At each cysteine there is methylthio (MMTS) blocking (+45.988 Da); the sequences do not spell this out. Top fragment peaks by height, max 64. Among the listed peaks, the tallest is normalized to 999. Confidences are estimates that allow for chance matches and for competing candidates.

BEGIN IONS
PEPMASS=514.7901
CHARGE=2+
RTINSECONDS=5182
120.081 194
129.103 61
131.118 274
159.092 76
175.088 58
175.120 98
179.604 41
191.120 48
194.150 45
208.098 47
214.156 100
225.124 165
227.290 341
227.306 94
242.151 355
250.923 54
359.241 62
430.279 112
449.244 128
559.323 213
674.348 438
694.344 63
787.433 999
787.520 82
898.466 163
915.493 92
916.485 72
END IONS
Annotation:
175.120  y1
359.241  y3
430.279  y4
559.323  y5
674.348  y6
787.433  y7
915.493  y8
242.151  b2
898.466  y8-NH3
449.244  y8-H2O 2+
225.124  b2-NH3
214.156  a2
Peptide call: IQIDEAALR
Probability correct: 99%
Molecular formula: C44H77N13O15 | Theoretical neutral mass: 1027.5662 Da | Mass error: -0.5 ppm | Intensity explained: 65% | Backbone bonds with an ion: 7 of 8 | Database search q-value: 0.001 | Observed mass: 1027.566 Da | Cleavage: one end was not made by the enzyme

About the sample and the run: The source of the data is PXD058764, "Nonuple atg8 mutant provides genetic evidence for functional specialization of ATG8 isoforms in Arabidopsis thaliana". Organism: Arabidopsis thaliana. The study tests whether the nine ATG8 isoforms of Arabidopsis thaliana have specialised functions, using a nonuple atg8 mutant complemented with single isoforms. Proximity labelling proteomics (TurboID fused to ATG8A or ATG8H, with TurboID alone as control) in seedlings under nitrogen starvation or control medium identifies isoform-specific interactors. Sample details: strain: Col-0; material: seedlings, 7-day-old; extract: streptavidin pull-down of biotinylated proteins, on-bead trypsin digest. Proteins were digested with trypsin. Setup: Orbitrap Exploris 480, HCD.